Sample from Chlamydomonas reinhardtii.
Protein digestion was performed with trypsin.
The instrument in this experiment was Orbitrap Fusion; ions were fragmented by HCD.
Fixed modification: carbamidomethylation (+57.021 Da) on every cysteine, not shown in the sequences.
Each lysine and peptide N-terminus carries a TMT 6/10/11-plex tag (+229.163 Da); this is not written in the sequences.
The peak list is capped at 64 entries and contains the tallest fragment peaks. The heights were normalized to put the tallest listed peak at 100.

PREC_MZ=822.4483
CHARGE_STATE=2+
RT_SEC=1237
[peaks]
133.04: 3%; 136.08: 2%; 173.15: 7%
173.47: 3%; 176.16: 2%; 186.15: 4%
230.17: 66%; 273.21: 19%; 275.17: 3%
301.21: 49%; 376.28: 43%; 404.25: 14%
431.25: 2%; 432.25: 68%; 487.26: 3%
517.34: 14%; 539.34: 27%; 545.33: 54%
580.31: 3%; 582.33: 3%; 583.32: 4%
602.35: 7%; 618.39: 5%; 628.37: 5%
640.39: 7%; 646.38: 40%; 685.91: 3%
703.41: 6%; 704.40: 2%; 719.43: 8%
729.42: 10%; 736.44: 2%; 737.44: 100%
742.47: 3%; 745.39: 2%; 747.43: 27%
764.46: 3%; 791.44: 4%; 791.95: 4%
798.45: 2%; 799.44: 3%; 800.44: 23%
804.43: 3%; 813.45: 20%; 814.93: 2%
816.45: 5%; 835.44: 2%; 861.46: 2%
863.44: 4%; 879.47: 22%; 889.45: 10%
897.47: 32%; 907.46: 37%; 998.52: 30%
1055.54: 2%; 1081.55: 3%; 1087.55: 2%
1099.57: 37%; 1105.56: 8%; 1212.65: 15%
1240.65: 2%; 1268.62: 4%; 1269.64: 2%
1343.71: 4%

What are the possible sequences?
AMLTTCPTYK (confidence 0.99)

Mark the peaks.
133.04 (Imm-C(cam)); 136.08 (Imm-Y); 230.17 (intact tag); 273.21 (a1); 301.21 (b1); 376.28 (y1); 404.25 (a2); 432.25 (b2); 517.34 (a3); 539.34 (y2); 545.33 (b3); 618.39 (a4); 628.37 (b4-H2O); 640.39 (y3); 646.38 (b4); 719.43 (y4-H2O); 729.42 (b5-H2O); 737.44 (y4); 747.43 (b5); 813.45 (p-H2O++); 879.47 (y5-H2O); 889.45 (b6-H2O); 897.47 (y5); 907.46 (b6); 998.52 (y6); 1081.55 (y7-H2O); 1087.55 (b8-H2O); 1099.57 (y7); 1105.56 (b8); 1212.65 (y8); 1268.62 (b9)

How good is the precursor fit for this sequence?
Calculation gives m/z 822.4487, hence an error of -0.5 ppm.

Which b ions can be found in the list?
b1, b2, b3, b4, b5, b6, b8 and b9.